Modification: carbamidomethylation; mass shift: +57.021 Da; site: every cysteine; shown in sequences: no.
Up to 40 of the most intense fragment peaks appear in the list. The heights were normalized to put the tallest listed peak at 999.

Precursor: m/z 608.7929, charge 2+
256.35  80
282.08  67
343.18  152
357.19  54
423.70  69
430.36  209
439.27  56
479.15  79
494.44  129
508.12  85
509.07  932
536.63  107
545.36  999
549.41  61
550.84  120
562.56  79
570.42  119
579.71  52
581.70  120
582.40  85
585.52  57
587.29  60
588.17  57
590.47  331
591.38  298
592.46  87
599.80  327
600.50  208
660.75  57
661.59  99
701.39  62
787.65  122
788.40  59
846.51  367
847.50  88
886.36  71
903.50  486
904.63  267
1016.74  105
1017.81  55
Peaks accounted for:
mz,ion
343.18,y3
430.36,y4
545.36,y5
846.51,y8
423.70,y8 2+
903.50,y9
1016.74,y10
509.07,y10 2+
599.80,prec-H2O 2+
847.50,y8 isotope
904.63,y9 isotope
1017.81,y10 isotope
Peptide: LSIGGEN(+0.98)DSPAR
How sure: 95%
Calculated mass: 1215.5731 Da | Intensity explained: 59% | Backbone bonds with an ion: 6 of 11 | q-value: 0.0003 | Precursor neutral mass: 1215.571 Da

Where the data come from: This sample is of Verticillium longisporum origin. Experimental condition: strain: Vl43; material: culture supernatant (exoproteome); medium: simulated xylem medium; time: 4 days in test medium after 4 days pre-culture. The enzyme used for digestion was trypsin. Setup: LTQ Orbitrap Velos, CID. Fragment tolerance: 0.5 m/z.